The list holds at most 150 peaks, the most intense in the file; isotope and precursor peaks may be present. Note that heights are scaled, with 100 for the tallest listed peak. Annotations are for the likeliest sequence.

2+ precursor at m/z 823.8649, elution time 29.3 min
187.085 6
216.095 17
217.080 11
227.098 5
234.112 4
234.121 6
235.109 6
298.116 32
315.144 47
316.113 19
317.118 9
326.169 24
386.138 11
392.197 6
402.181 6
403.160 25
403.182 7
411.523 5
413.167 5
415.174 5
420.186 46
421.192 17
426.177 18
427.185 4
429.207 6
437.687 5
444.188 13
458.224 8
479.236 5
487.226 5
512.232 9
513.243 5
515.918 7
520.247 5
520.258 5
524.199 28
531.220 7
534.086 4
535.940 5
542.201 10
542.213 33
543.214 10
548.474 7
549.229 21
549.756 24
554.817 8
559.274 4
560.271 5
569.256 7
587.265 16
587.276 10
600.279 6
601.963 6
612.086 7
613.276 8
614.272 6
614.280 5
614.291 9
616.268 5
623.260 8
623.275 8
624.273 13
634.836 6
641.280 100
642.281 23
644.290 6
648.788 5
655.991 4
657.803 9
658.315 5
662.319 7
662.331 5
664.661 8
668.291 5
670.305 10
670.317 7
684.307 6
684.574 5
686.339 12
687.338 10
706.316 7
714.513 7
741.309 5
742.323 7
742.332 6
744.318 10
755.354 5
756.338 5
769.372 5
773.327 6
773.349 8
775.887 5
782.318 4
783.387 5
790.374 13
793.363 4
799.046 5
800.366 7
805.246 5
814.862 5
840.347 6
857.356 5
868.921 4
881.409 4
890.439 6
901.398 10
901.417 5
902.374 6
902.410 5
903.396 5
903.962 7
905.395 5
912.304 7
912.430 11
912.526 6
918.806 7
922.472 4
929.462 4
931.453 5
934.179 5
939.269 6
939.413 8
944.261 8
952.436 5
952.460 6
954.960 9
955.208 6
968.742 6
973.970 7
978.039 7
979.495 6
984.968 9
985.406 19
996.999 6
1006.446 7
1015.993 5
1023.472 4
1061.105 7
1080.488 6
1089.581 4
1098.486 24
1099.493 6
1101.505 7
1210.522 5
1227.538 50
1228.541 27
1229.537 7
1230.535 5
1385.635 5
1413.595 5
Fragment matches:
mz,ion
234.112,y2 +QS
420.186,y3 +W
549.229,y4 +E
662.319,y5 +L
790.374,y6 +Q
905.395,y7 +D
1006.446,y8 +T
316.113,b3 +EGE
413.167,b4 +P
542.213,b5 +E
641.280,b6 +V
742.323,b7 +T
857.356,b8 +D
985.406,b9 +Q
1098.486,b10 +L
1227.538,b11 +E
1413.595,b12 +W
216.095,y2-H2O
217.080,y2-NH3
402.181,y3-H2O
403.160,y3-NH3
531.220,y4-H2O
644.290,y5-H2O
773.349,y6-NH3
524.199,b5-H2O
623.275,b6-H2O
1080.488,b10-H2O
1210.522,b11-NH3
814.862,precursor-H2O++
315.144,internal WQ
326.169,internal PEV
426.177,internal EWQ-H2O
444.188,internal EWQ
458.224,internal TDQL
670.305,internal PEVTDQ
317.118,b3 13C
421.192,y3 13C
543.214,b5 13C
642.281,b6 13C
1099.493,b10 13C
1228.541,b11 13C
1229.537,b11 13C2
1230.535,b11 13C3
Best match: EGEPEVTDQLEWQS
Probability correct: 99%
Calculated mass: 1645.7108 Da
Precursor mass error: +2.7 ppm
Intensity explained: 50%
Protein match: Apolipoprotein E (Apoe, P08226)
Protein positions: 19-32
Species: Mus musculus

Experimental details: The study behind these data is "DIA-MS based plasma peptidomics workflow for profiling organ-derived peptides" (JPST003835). The biological material was derived from Mus musculus. Conditions of this sample: material: plasma; extract: endogenous peptide extract. Prep note: protease digestion skipped. Spectrometer: timsTOF HT.